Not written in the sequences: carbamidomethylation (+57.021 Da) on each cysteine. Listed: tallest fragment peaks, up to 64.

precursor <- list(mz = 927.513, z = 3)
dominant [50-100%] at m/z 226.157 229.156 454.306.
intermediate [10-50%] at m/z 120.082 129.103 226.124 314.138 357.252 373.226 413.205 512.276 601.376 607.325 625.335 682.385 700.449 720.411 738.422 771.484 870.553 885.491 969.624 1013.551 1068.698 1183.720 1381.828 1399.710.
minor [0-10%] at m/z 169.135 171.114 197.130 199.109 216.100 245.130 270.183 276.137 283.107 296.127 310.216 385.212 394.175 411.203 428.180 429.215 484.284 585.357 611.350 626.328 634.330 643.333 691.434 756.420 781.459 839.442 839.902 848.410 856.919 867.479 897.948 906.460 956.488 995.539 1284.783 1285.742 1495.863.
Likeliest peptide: EGNKPVLFQGNTNPTDVVVAVFPKPL
Estimated confidence: almost certain, 99%
Modifications: none | Monoisotopic mass: 2779.4909 Da | Explained intensity: 87% | Measured neutral mass: 2779.517 Da | Order taken from the database: E1-K4, P5-V6, G10-T12, P14-T15, P25-L26
Peak identities:
226.157	KP internal
229.156	y2
454.306	y4
601.376	y5
870.553	y8
771.484	y7
1381.828	y13
314.138	PTD internal
373.226	FPK internal
969.624	y9
413.205	PTDV internal
720.411	b7-H2O
738.422	b7
700.449	y6
885.491	b8
1399.710	b13
357.252	y3
607.325	b6-H2O
512.276	PTDVV internal
625.335	b6
1183.720	y11
1013.551	b9
1068.698	y10
120.082	imm F
867.479	b8-H2O
856.919	b16(2+)
296.127	PTD-H2O internal
897.948	b17-NH3(2+)
310.216	PVL internal
848.410	b16-NH3(2+)
634.330	b12-H2O(2+)
276.137	FQ internal
411.203	b4-H2O
995.539	b9-H2O
216.100	NT internal
611.350	PTDVVV internal
283.107	b3-H2O
906.460	b17(2+)
171.114	VA internal
245.130	FP internal
197.130	PV internal
270.183	VVA internal
1495.863	y14
643.333	b12(2+)
199.109	PT internal
169.135	PV-CO internal
429.215	b4
428.180	NPTD internal

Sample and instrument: Taxonomy: Homo sapiens. The method of fragmentation was HCD.